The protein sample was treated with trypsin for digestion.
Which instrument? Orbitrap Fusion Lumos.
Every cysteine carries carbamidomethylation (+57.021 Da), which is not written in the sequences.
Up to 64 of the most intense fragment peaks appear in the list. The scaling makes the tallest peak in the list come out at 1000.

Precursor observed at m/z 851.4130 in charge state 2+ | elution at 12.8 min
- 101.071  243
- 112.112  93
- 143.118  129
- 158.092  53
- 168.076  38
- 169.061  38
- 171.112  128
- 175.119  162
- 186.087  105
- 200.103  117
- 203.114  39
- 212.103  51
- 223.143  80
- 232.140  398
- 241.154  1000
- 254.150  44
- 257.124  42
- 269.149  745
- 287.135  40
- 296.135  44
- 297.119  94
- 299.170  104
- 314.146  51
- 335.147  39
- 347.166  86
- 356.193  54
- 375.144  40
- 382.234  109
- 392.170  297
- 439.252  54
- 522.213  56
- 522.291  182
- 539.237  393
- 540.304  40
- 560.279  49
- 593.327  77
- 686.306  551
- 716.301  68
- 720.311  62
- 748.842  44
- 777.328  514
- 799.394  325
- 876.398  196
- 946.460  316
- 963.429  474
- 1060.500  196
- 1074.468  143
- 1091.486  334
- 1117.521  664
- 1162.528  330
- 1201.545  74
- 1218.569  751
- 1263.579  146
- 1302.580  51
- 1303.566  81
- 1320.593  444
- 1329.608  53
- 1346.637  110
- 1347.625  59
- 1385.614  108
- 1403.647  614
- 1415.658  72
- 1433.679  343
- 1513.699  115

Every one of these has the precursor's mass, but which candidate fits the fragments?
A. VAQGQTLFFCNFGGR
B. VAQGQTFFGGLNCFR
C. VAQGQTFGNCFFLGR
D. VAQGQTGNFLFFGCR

Answer: D

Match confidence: confident
Annotated peaks: y10 = 1218.569 | y9 = 1117.521 | y12 = 1403.647 | y5 = 686.306 | y4 = 539.237 | y6 = 799.394 | y7 = 946.460 | y3 = 392.170 | Q immonium = 101.071 | y8 = 1060.500 | y1 = 175.119 | a2 = 143.118 | b2 = 171.112 | internal AQ = 200.103 | y13-H2O = 1513.699 | y11 = 1346.637 | internal QG = 186.087 | b3 = 299.170 | y10-NH3 = 1201.545 | y4-NH3 = 522.213 | b4 = 356.193 | y1-NH3 = 158.092 | y11-NH3 = 1329.608 | internal QGQ = 314.146 | internal AQG = 257.124 | internal GQT = 287.135 | y3-NH3 = 375.144 | y2 = 335.147